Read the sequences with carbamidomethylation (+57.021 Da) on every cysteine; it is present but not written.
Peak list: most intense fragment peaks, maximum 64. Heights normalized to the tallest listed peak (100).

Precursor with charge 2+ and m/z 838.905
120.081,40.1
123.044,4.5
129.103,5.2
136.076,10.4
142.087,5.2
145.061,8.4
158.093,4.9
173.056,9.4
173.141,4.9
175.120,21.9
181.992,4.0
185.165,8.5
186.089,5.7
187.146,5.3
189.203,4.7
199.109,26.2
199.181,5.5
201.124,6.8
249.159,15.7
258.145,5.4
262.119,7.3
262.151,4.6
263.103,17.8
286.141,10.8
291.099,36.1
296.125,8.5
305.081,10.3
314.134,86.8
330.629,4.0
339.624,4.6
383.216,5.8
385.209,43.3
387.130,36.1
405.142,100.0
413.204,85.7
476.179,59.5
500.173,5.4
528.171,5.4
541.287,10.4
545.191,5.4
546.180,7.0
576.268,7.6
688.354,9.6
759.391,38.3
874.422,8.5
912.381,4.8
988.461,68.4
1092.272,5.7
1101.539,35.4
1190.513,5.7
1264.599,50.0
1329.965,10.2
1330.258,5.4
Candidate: [Formyl]-LGDVYINDAFGTAHR (probable, 85%)
Chemical formula: C74H109N21O24; Monoisotopic mass: 1675.7954 Da; Cleavages seen: 12 of 14; From protein: Phosphoglycerate kinase (SMACR_03048, A0A8S8ZW14); Protein positions: 157-171; Species: Sordaria macrospora; Observed mass: 1675.795 Da; Residues the ladder does not order: G11-T12, A13-H14
Assigned peaks:
| m/z | ion |
|---|---|
| 120.081 | Imm-F |
| 136.076 | Imm-Y |
| 142.087 | b1 |
| 145.061 | internal GD-CO |
| 158.093 | y1-NH3 |
| 173.056 | internal GD |
| 175.120 | y1 |
| 199.109 | b2 |
| 286.141 | a3 |
| 296.125 | b3-H2O |
| 314.134 | b3 |
| 383.216 | y3 |
| 385.209 | a4 |
| 413.204 | b4 |
| 541.287 | y5 |
| 576.268 | b5 |
| 688.354 | y6 |
| 759.391 | y7 |
| 874.422 | y8 |
| 988.461 | y9 |
| 1101.539 | y10 |
| 1264.599 | y11 |

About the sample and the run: Source species: Sordaria macrospora. The sample: genotype: wild type; medium: SWG medium. The protease used was trypsin. Which instrument and fragmentation? Q Exactive HF and HCD.